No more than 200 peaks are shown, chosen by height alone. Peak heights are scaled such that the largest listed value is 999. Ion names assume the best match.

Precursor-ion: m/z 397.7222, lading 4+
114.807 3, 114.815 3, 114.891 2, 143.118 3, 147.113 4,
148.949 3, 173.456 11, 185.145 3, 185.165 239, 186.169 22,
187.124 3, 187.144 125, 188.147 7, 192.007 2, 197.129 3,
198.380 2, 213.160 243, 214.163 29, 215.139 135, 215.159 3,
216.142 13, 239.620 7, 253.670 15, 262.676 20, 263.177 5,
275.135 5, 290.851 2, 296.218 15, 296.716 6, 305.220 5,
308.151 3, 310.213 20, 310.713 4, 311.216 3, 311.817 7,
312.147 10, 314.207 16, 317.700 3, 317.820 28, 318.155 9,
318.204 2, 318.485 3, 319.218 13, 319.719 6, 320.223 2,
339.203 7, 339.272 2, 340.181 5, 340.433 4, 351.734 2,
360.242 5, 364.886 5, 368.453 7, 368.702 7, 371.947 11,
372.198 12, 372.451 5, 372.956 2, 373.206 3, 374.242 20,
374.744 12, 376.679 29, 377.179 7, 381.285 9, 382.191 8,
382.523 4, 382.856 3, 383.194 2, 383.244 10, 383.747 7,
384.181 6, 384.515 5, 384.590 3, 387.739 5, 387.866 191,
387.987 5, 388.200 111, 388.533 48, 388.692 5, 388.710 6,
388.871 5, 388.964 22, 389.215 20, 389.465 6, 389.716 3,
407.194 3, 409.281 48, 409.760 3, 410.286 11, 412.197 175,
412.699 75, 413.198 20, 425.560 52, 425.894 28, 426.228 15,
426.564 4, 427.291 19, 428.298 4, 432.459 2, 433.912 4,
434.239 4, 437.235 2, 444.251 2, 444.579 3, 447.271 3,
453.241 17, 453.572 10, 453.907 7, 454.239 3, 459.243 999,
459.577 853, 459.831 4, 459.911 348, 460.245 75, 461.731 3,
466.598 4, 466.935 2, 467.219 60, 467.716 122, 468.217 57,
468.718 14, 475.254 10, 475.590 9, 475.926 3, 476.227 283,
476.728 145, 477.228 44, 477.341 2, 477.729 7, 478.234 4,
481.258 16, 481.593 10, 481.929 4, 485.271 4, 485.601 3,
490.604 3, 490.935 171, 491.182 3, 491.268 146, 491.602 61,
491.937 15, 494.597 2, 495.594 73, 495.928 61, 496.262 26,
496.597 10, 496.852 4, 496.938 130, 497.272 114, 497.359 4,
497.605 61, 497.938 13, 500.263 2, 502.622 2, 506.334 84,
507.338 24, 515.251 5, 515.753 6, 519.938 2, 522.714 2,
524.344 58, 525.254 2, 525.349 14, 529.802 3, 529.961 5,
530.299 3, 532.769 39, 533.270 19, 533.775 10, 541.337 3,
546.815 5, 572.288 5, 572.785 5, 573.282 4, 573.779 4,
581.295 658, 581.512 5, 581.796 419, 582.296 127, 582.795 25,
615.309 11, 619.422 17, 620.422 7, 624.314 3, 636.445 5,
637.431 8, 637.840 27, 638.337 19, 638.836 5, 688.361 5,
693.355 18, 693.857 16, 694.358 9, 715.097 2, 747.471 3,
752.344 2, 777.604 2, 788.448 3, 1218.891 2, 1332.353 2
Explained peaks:
ion	m/z
y1	147.113
a2	185.165
a2 M+1	186.169
internal LT-CO	187.144
internal LT-CO M+1	188.147
internal LT-H2O	197.129
b2	213.160
b2 M+1	214.163
internal LT	215.139
internal LT M+1	216.142
y4++	239.620
y7+++	275.135
y5++	308.151
b3	314.207
y8+++	317.820
y8+++ M+1	318.155
internal PLQ	339.203
y13++++	372.956
y13++++ M+1	373.206
y6++	376.679
y6++ M+1	377.179
y10+++	387.866
y10+++ M+1	388.200
y10+++ M+2	388.533
y10+++ M+3	388.871
y3	407.194
b4-H2O	409.281
b4-H2O M+1	410.286
y7++	412.197
y7++ M+1	412.699
y7++ M+2	413.198
y11+++	425.560
y11+++ M+1	425.894
y11+++ M+2	426.228
y11+++ M+3	426.564
b4	427.291
b4 M+1	428.298
y12+++	459.243
y12+++ M+1	459.577
y12+++ M+2	459.911
y12+++ M+3	460.245
y8-H2O++	467.219
y8-NH3++	467.716
y8-NH3++ M+1	468.217
y8-NH3++ M+2	468.718
y8++	476.227
y8++ M+1	476.728
y8++ M+2	477.228
y8++ M+3	477.729
b13+++	481.258
b13+++ M+1	481.593
b13+++ M+2	481.929
y13+++	496.938
y13+++ M+1	497.272
y13+++ M+2	497.605
y13+++ M+3	497.938
b5-H2O	506.334
b5-H2O M+1	507.338
b5	524.344
b5 M+1	525.349
prec+++	529.961
prec+++ M+1	530.299
y9++	532.769
y9++ M+1	533.270
y9++ M+2	533.775
b10-H2O++	546.815
y10-H2O++	572.288
y10-H2O++ M+1	572.785
y10-H2O++ M+2	573.282
y10-H2O++ M+3	573.779
y10++	581.295
y10++ M+1	581.796
y10++ M+2	582.296
y10++ M+3	582.795
b6-H2O	619.422
b6-H2O M+1	620.422
b6	637.431
y11++	637.840
y11++ M+1	638.337
y11++ M+2	638.836
y12++	688.361
b7-H2O	747.471
y6	752.344
Proposed peptide: VLTLPLQAHHAMEK, probability 0.99
Modifications: none
Monoisotopic mass: 1586.8603 Da
Intensity explained: 85%
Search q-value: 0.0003
Measured neutral mass: 1586.860 Da
Residues whose order the peaks leave open: M12-E13

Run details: organism=Mus musculus. Sample conditions: run type: fraction series; strain: C57BL/6; material: hippocampus; extract: synaptosome fraction; treatment: DSSO cross-linking; fraction: SCX fraction 19. enzyme=trypsin. Setup: LTQ Orbitrap Elite, CID.